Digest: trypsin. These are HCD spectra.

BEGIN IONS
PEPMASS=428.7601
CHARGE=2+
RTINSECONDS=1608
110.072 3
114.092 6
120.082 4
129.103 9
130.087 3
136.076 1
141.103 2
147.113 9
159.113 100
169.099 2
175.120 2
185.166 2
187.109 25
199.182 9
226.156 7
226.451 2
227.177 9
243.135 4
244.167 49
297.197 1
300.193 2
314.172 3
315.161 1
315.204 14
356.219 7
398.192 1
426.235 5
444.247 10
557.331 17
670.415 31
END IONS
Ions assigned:
m/z 147.113: y1 +K
m/z 244.167: y2 +P
m/z 315.204: y3 +A
m/z 444.247: y4 +E
m/z 557.331: y5 +L
m/z 670.415: y6 +I
m/z 187.109: b2 +SV
m/z 300.193: b3 +I
m/z 129.103: y1-H2O
m/z 130.087: y1-NH3
m/z 226.156: y2-H2O
m/z 426.235: y4-H2O
m/z 169.099: b2-H2O
m/z 159.113: a2
m/z 199.182: int. IL-CO
m/z 227.177: int. IL
m/z 243.135: int. LE
m/z 314.172: int. LEA
m/z 356.219: int. ILE
Suggested sequence: SVILEAPK
Confidence in the match: almost certain
Precursor error: -1.1 ppm
Stretches of unproven order: S1-V2